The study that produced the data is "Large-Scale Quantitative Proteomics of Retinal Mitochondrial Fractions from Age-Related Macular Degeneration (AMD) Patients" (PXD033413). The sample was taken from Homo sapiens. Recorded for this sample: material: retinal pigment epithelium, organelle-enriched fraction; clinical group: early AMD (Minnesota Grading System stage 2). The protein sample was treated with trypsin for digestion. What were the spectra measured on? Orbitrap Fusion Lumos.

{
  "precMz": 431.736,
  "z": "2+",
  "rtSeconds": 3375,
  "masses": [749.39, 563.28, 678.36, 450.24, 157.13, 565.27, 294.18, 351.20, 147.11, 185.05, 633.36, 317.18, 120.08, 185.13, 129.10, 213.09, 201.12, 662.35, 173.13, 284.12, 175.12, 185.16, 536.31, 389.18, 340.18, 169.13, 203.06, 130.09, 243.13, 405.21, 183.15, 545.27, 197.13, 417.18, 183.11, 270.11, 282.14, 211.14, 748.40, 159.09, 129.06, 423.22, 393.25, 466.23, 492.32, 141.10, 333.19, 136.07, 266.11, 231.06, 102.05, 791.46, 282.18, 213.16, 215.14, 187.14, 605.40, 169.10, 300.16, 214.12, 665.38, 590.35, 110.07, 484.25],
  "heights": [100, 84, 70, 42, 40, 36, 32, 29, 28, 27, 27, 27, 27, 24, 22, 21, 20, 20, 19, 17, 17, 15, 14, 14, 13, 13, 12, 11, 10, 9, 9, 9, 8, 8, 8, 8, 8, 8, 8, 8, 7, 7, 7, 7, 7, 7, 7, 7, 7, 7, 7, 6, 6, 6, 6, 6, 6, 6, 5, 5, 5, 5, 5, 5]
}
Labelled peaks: y5 = 563.28; y2 = 294.18; y3 = 351.20; y1 = 147.11; immonium F = 120.08; y1-H2O = 129.10; b2 = 201.12; y6 = 662.35; a2 = 173.13; y1-NH3 = 130.09; y5-H2O = 545.27; int(PDGF) = 417.18; b2-H2O = 183.11; int(PDG) = 270.11; y5++ = 282.14; prec-NH3++ = 423.22; y4 = 466.23; y3-H2O = 333.19; b3-H2O = 282.18
ID: LSVPDGFK
Conf.: 99%
Molecular formula: C40H63N9O12
Matched intensity: 34%
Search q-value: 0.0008
Stretches of unproven order: L1-S2
Likely interfering peptide: IALDFQR [z=2] - y1 = 175.12; b2 = 185.13; y3 = 450.24; y4 = 565.27; y5 = 678.36; y6 = 749.39